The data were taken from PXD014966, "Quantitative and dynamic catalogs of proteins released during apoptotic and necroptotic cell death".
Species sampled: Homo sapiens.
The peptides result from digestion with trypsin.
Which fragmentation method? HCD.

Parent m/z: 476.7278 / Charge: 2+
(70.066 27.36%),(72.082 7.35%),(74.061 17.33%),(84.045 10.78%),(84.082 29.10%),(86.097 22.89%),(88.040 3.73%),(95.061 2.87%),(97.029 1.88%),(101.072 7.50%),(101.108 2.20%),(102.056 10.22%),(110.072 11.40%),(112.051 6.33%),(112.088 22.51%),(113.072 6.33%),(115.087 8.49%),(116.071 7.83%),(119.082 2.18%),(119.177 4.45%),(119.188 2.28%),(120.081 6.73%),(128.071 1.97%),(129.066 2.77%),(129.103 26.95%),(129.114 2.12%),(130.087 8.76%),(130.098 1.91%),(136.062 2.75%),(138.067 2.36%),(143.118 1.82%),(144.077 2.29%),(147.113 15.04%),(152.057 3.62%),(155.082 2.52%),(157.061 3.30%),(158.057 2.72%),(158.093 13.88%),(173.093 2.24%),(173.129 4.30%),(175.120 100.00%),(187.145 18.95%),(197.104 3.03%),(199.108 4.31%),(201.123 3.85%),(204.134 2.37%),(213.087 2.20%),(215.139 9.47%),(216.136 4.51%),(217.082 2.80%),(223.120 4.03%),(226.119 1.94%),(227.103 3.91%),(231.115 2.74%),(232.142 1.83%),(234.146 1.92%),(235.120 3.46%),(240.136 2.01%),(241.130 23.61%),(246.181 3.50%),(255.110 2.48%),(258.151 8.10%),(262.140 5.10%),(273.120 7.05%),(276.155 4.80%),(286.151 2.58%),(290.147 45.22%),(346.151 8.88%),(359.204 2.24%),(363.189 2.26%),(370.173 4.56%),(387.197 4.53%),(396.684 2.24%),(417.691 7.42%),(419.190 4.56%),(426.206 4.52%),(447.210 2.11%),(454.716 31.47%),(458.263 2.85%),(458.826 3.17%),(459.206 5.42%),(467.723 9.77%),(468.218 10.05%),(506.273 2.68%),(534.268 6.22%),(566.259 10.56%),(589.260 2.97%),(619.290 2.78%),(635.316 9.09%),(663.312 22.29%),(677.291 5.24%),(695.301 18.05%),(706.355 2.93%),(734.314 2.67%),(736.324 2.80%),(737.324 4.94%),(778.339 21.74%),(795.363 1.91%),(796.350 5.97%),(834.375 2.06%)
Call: TREFEDR - confident
Molecular formula: C39H61N13O15
Precursor error: +0.0 ppm
Matched intensity: 50%
Cleavages seen: 6 of 6
Neutral mass: 951.441 Da
Residues the ladder does not order: none
Peak identities: {"175.12": "y1", "290.15": "y2", "419.19": "y3", "566.26": "y4", "695.30": "y5", "426.21": "y6^2", "387.20": "b3", "534.27": "b4", "663.31": "b5", "778.34": "b6", "158.09": "y1-NH3", "273.12": "y2-NH3", "677.29": "y5-H2O", "834.38": "y6-NH3", "417.69": "y6-NH3^2", "241.13": "b2-NH3", "370.17": "b3-NH3", "74.06": "a1", "359.20": "a3", "506.27": "a4", "635.32": "a5", "467.72": "precursor-H2O^2", "468.22": "precursor-NH3^2", "286.15": "internal RE", "84.05": "immonium E-H2O", "88.04": "immonium D", "102.06": "immonium E", "112.09": "immonium R-NH3", "120.08": "immonium F", "129.11": "immonium R"}